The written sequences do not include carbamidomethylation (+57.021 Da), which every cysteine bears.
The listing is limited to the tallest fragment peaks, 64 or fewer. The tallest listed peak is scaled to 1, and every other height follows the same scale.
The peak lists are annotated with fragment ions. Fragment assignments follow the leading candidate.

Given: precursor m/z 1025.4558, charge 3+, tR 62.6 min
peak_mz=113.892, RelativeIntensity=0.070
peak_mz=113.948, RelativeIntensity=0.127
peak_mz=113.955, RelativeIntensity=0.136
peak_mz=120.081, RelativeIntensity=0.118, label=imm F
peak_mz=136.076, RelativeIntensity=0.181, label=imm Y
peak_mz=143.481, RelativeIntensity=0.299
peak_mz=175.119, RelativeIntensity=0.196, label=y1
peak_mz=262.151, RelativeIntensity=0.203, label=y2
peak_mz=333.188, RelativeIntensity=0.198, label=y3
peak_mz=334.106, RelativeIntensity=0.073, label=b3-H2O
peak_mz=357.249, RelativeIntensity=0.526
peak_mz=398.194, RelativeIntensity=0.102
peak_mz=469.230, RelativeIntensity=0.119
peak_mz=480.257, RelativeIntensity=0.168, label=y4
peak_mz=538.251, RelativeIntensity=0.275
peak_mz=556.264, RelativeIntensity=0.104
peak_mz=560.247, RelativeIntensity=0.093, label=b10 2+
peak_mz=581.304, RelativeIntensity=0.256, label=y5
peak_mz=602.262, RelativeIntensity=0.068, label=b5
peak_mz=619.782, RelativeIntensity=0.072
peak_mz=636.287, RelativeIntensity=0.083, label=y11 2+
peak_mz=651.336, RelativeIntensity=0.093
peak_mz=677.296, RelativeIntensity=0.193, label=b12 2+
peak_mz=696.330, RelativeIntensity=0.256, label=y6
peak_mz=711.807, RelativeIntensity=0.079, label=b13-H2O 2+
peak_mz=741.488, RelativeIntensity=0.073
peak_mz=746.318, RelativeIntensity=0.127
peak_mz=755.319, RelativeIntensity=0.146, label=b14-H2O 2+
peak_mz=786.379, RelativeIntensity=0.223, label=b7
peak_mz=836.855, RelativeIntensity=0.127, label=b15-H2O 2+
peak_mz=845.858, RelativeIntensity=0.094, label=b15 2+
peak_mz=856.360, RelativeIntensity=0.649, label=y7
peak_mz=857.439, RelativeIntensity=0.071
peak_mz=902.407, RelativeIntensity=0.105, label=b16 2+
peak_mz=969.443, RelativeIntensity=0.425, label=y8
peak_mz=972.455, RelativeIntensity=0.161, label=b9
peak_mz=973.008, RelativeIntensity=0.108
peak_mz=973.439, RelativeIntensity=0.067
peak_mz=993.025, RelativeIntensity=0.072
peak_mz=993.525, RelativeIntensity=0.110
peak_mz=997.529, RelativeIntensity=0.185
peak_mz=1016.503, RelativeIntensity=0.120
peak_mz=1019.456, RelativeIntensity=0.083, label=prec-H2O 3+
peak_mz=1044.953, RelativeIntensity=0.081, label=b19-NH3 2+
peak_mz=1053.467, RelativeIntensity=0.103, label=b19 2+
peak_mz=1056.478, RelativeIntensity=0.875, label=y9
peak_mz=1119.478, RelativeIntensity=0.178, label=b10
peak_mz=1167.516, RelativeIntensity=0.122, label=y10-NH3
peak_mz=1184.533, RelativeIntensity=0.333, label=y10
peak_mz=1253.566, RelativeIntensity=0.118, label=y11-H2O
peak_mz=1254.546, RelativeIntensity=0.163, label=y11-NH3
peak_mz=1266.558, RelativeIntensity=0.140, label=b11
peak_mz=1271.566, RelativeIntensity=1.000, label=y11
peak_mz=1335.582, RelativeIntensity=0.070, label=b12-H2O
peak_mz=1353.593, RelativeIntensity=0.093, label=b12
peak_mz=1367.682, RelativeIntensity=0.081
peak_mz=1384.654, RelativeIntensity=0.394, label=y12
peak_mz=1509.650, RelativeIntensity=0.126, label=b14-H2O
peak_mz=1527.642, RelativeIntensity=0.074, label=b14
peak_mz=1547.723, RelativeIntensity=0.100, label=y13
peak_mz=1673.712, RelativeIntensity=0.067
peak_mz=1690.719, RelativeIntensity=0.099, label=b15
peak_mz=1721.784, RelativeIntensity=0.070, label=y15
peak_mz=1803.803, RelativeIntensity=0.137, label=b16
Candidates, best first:
1. M(diox)STLHALADM(ox)FSSSYLSQSLCDTFASR [0.80]
Measured neutral mass: 3073.346 Da

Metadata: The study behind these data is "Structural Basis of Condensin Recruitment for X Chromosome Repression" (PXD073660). The biological material was derived from Caenorhabditis elegans. The protease used was trypsin. Spectrometer: Orbitrap Ascend.